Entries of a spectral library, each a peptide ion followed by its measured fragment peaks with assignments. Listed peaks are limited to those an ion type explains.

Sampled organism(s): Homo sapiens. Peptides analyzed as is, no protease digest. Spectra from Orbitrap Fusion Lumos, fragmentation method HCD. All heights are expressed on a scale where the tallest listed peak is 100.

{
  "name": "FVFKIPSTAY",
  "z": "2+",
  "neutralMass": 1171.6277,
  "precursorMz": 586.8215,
  "mz": [120.081, 136.076, 173.092, 182.081, 219.149, 247.144, 253.118, 276.170, 357.177, 394.214, 522.305, 538.251, 635.392, 651.337, 779.432, 902.517, 920.525, 926.498, 991.565],
  "I": [77, 49, 7, 67, 100, 36, 26, 16, 20, 9, 8, 58, 25, 11, 10, 9, 21, 43, 14],
  "ion": ["imm(F)", "imm(Y)", "int. TA", "y1", "a2", "b2", "y2", "int. FK", "int. PSTA", "b3", "b4", "y5", "b5", "y6", "y7", "b8-18", "b8", "y8", "b9"]
}
Reliability: 0.99

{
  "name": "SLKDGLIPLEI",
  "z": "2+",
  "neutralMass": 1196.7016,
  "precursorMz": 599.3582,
  "mz": [132.102, 173.129, 183.149, 201.123, 211.144, 243.134, 244.128, 261.144, 286.139, 312.191, 329.218, 340.186, 374.228, 399.224, 412.747, 414.234, 444.246, 453.273, 471.281, 584.364, 586.357, 614.351, 699.442, 709.422, 727.435, 796.493, 824.487, 909.577, 919.561, 937.571, 997.592, 1066.618],
  "I": [14, 15, 30, 6, 40, 75, 4, 14, 9, 4, 4, 57, 5, 9, 12, 9, 7, 5, 62, 4, 4, 28, 13, 11, 100, 4, 9, 6, 3, 23, 8, 12],
  "ion": ["y1", "a2", "int. IP-28", "b2", "int. IP", "y2-18", "int. KD", "y2", "int. DGL", "b3-17", "b3", "int. PLE", "y3", "int. DGLI", "b8^2", "int. LKDG", "b4", "y4-18", "y4", "y5", "a6", "b6", "a7", "b7-18", "b7", "a8", "b8", "a9", "b9-18", "b9", "y9", "b10"]
}
Reliability: 0.99

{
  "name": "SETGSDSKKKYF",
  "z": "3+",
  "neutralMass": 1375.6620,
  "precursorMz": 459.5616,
  "mz": [120.081, 131.082, 136.076, 159.076, 166.086, 189.087, 216.134, 217.082, 257.197, 329.149, 361.135, 400.737, 453.555, 457.245, 492.761, 501.766, 521.270, 530.277, 559.200, 571.796, 580.801, 585.342, 636.318, 645.322, 800.465, 915.491, 1002.529],
  "I": [11, 4, 11, 8, 6, 67, 4, 37, 4, 14, 6, 20, 4, 7, 3, 13, 5, 41, 4, 14, 100, 7, 12, 7, 8, 4, 4],
  "ion": ["imm(F)", "int. TG-28", "imm(Y)", "int. TG", "y1", "a2", "int. SK", "b2", "int. KK", "y2", "int. TGSD", "y6^2", "p-18^3", "y3", "y8-18^2", "y8^2", "y9-18^2", "y9^2", "b6-18", "y10-18^2", "y10^2", "y4", "y11-18^2", "y11^2", "y6", "y7", "y8"]
}
Reliability: 0.99

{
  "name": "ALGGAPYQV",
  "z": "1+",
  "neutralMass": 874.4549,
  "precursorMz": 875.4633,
  "mz": [136.076, 157.133, 186.087, 226.119, 228.134, 242.150, 246.145, 271.176, 283.139, 299.172, 332.161, 342.214, 370.209, 389.182, 409.208, 439.267, 460.220, 467.260, 488.251, 489.235, 506.261, 577.300, 602.328, 612.315, 630.325],
  "I": [11, 5, 5, 4, 45, 6, 55, 8, 7, 9, 6, 19, 13, 96, 17, 5, 7, 5, 12, 19, 100, 6, 5, 5, 7],
  "ion": ["imm(Y)", "a2", "int. GGA", "int. GAP", "y2-18", "b3", "y2", "a4", "int. GGAP", "b4", "int. APY", "a5", "b5", "int. PYQ", "y3", "a6", "int. APYQ", "b6", "y4-18", "y4-17", "y4", "y5", "a7", "b7-18", "b7"]
}
Reliability: 0.99